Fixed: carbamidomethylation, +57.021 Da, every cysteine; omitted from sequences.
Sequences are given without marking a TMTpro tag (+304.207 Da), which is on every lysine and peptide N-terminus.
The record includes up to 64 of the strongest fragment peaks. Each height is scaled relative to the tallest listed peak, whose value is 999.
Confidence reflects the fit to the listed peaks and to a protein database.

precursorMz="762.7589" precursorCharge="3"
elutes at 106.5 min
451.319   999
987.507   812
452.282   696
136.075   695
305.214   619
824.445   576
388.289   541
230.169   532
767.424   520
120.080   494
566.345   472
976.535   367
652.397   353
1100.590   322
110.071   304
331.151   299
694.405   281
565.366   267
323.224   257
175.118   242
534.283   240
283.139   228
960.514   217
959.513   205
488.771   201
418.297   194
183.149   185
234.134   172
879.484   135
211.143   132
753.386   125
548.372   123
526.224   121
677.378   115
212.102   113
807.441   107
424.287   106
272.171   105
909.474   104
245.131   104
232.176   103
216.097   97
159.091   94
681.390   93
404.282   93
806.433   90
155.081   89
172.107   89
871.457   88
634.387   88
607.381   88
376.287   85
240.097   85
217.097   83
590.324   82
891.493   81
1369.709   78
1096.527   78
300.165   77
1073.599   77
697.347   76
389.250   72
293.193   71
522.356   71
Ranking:
  FLSN(+0.98)GYIPIPGQQDK [confident, 99%]
Calculated mass: 2285.2553 Da
Error: -0.2 ppm
Matched intensity: 65%
Backbone bonds with an ion: 12 of 14
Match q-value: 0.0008
Taxon: Mus musculus
Neutral mass: 2285.255 Da
Stretches of unproven order: P8-I9, G11-Q12
Ion assignments:
mz,ion
451.319,y1
566.345,y2
694.405,y3
879.484,y5
976.535,y6
488.771,y6^2
452.282,b1
565.366,b2
652.397,b3
767.424,b4
824.445,b5
987.507,b6
1100.590,b7
677.378,y3-NH3
959.513,y6-NH3
909.474,y14-NH3^2
634.387,b3-H2O
806.433,b5-H2O
424.287,a1
155.081,internal PG
183.149,internal IP-CO
211.143,internal IP
283.139,internal PGQ
526.224,internal PGQQD
120.080,immonium F
136.075,immonium Y
305.214,intact tag
960.514,y6-NH3 13C

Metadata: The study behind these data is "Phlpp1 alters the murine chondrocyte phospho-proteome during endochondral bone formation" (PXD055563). The biological material was derived from Mus musculus. Proteolysis was carried out with trypsin. The mass spectrometer was Orbitrap Fusion Lumos.